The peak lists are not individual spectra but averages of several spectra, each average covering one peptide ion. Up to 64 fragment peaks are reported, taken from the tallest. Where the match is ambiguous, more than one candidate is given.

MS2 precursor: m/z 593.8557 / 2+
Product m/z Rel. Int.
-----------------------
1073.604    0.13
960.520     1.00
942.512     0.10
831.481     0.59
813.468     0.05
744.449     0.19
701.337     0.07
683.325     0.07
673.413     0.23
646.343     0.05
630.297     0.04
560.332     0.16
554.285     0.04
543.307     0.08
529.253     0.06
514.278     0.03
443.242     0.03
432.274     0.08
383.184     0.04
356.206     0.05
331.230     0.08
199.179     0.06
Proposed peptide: IIESAIQTALK - confident
Mods: none; Molecular formula: C53H95N13O17; Calculated mass: 1185.6969 Da; Order not fixed by the main ion series: A9-K11
Peak assignments: 199.18: a2, 331.23: y3, 432.27: y4, 443.24: b4, 514.28: b5, 543.31: y5-NH3, 560.33: y5, 673.41: y6, 744.45: y7, 813.47: y8-H2O, 831.48: y8, 942.51: y9-H2O, 960.52: y9, 1073.60: y10

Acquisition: Sample species: Zea mays. The fragments were produced by CID.